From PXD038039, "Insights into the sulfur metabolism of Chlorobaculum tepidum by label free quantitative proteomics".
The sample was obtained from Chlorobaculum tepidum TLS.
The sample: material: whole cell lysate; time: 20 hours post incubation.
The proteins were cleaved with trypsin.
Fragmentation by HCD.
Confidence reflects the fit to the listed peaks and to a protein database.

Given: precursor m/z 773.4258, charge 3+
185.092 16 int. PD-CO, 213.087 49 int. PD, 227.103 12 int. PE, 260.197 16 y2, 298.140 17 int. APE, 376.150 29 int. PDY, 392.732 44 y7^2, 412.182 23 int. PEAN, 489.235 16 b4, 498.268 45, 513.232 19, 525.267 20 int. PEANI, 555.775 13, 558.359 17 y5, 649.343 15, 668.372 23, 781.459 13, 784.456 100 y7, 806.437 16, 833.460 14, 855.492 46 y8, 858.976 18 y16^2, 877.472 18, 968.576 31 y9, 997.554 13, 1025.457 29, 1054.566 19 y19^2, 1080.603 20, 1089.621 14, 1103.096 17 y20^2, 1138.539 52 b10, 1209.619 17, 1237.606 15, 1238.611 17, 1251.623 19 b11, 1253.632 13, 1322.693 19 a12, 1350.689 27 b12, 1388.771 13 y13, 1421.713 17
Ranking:
#1 IPDYLSQLGELVLAPEANIIK plus a sodium ion in place of a proton (+21.982 Da), site not determined (90%)
Species: Chlorobaculum tepidum